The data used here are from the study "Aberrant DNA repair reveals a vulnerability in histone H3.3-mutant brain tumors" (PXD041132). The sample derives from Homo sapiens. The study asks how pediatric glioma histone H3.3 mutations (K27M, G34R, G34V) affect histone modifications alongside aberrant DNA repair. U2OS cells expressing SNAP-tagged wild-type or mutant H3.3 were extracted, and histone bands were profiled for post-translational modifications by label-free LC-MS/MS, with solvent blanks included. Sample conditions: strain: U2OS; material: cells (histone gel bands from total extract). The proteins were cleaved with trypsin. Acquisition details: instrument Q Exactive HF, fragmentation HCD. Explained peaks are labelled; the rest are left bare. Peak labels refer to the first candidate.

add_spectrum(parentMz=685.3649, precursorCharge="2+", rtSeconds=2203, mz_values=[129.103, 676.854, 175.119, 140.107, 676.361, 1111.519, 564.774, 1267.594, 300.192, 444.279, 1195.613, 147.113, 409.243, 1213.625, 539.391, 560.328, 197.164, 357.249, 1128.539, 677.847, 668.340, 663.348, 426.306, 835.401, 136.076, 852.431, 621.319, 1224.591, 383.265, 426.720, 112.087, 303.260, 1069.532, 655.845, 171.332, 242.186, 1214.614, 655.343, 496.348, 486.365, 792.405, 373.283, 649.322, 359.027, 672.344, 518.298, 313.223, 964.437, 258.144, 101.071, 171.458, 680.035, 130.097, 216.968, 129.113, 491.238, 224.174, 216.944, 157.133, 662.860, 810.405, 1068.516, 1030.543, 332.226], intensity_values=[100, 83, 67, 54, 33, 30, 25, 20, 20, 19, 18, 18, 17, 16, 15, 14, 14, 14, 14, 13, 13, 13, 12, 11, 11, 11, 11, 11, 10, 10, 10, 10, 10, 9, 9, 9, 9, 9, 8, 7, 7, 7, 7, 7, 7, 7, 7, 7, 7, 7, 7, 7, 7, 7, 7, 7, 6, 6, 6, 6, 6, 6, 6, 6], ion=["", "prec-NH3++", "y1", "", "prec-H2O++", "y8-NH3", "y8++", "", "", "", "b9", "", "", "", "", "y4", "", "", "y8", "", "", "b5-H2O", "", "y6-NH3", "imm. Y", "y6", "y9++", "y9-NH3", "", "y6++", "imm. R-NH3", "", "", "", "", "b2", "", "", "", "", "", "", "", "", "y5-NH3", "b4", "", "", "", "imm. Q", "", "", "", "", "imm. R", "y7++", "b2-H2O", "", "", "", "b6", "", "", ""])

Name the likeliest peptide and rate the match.
KIFEYETQRR
Confidence in the match: confident, 99%
Alternatives: nothing close

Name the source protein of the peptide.
Emerin (EMD, P50402), residues 37 to 46.

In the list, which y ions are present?
y1, y4, y6, y7, y8 and y9.